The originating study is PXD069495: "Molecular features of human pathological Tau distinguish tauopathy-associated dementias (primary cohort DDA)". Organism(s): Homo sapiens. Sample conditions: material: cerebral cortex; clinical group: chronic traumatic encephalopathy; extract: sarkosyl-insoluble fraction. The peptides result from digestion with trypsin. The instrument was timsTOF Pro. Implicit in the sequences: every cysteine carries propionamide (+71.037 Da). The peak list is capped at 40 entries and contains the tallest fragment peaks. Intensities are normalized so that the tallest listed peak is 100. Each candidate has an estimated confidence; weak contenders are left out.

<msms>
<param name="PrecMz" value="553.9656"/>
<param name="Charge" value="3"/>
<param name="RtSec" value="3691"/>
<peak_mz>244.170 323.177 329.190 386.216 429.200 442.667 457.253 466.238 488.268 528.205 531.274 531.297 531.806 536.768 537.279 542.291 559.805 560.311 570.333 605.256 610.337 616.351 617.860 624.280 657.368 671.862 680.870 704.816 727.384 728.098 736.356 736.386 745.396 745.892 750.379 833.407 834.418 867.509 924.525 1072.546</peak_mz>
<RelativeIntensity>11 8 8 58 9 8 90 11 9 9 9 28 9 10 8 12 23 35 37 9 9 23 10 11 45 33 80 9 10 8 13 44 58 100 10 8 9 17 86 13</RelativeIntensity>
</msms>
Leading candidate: GLEELGHGPLSLAGGPR, 0.99
Calculated monoisotopic mass: 1658.8740 Da
Precursor error: +0.6 ppm
Matched intensity: 79%
Bond coverage: 12 of 16
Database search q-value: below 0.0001
From protein: PDZ domain-containing protein 4 (PDZD4, Q76G19)
Protein positions: 592-608
Protein's organism: Homo sapiens
Stretches of unproven order: G1-L2, P9-L10, G15-R17
Ions assigned: 745.892 y15²⁺+i; 457.253 y5; 924.525 y10; 680.870 y14²⁺; 745.396 y15²⁺; 386.216 y4; 657.368 y7; 736.386 y15-H2O²⁺; 570.333 y6; 671.862 y14-H2O²⁺; 531.297 y11²⁺; 616.351 y13²⁺; 559.805 y12²⁺; 867.509 y9; 736.356 b7; 1072.546 b11-H2O; 542.291 b5; 536.768 b11-H2O²⁺; 429.200 b4; 329.190 y3